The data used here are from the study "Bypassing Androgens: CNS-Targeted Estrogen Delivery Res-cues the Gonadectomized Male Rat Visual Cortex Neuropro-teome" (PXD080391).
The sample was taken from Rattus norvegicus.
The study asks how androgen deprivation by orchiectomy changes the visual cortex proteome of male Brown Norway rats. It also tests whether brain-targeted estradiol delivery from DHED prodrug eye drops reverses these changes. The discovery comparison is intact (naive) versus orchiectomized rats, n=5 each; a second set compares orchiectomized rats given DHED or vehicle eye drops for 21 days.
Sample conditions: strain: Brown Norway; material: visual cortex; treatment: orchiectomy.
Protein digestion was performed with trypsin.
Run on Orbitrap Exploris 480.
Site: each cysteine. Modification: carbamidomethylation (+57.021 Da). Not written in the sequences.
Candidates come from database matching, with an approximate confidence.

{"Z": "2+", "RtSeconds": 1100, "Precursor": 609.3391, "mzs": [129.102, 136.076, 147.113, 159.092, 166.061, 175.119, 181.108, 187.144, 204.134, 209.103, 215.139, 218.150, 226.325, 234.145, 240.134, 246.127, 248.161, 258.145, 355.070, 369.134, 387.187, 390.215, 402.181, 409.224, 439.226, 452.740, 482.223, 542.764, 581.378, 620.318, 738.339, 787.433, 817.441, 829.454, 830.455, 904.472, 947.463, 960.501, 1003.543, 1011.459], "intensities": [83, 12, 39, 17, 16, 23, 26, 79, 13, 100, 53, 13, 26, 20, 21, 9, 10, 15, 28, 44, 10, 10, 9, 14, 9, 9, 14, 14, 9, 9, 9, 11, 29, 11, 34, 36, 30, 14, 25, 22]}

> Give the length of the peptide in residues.
Number of residues: 11.

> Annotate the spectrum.
| m/z | ion |
|---|---|
| 147.113 | y1 |
| 248.161 | y2 |
| 817.441 | y7 |
| 409.224 | y7++ |
| 904.472 | y8 |
| 452.740 | y8++ |
| 1003.543 | y9 |
| 215.139 | b2 |
| 129.102 | y1-H2O |
| 187.144 | a2 |

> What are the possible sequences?
TLVSPNKTETK (99%)

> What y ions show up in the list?
y1, y2, y7, y8 and y9.